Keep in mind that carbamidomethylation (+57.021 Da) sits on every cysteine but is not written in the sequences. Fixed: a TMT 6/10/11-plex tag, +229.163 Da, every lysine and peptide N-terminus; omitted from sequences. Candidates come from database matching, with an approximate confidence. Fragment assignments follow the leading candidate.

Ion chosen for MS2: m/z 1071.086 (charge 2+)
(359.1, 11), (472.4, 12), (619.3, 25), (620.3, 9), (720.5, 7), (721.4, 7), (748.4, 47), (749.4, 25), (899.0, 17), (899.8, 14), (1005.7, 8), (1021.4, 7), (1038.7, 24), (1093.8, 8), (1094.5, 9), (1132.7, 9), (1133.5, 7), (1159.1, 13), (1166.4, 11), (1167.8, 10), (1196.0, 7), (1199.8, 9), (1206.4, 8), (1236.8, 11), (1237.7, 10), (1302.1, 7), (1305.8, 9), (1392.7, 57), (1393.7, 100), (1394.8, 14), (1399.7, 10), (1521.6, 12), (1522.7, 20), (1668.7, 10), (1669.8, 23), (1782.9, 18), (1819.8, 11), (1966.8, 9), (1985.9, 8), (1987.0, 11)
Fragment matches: -
Match: not identified

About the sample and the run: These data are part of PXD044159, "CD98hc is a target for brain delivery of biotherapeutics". Sample from Homo sapiens. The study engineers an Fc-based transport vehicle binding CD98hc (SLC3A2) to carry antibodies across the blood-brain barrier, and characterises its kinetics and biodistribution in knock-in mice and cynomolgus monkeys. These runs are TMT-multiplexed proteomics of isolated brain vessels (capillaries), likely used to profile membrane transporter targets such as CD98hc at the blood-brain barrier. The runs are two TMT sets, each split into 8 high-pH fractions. The digest was prepared with trypsin. The spectra come from Orbitrap Fusion, and fragmentation was by CID. Fragment masses are of low resolution, good to about 0.5 m/z.